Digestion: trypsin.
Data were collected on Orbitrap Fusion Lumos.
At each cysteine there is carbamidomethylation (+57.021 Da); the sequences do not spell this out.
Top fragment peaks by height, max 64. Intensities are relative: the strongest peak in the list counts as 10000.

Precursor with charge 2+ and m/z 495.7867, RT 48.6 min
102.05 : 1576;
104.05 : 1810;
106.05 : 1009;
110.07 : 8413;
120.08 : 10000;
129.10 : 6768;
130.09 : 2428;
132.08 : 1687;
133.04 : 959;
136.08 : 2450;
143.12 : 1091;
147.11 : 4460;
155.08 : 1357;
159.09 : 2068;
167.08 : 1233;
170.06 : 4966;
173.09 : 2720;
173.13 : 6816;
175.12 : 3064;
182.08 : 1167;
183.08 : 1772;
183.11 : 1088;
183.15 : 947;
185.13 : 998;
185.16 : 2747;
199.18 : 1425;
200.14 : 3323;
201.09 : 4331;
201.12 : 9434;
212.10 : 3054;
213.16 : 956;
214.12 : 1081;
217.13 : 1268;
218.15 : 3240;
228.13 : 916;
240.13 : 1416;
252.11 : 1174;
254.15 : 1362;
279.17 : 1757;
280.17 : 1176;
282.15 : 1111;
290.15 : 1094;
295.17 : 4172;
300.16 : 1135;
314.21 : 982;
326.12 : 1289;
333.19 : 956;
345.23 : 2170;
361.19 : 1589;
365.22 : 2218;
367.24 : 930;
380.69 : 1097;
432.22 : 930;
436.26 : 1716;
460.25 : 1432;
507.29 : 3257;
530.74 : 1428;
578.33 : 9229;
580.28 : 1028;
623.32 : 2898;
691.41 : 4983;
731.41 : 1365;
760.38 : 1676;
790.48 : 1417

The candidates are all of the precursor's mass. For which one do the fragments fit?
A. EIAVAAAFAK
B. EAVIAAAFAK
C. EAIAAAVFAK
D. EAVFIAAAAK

B, peptide EAVIAAAFAK. Matches (b and y ions) = 7 for A, 11 for B, 5 for C and 6 for D.

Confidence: 99%
Matched peaks: y1 (147.11), y2 (218.15), y3 (365.22), y4 (436.26), y5 (507.29), y5^2 (254.15), y6 (578.33), y7 (691.41), y8 (790.48), b2 (201.09), b3 (300.16), y1-H2O (129.10), y1-NH3 (130.09), y2-H2O (200.14), y2-NH3 (201.12), b2-H2O (183.08), b3-H2O (282.15), a1 (102.05), a2 (173.09), internal-IA (185.13), internal-VI-CO (185.16), internal-VI (213.16), internal-AAA (214.12), internal-AAF (290.15), internal-AAAF (361.19), immonium F (120.08)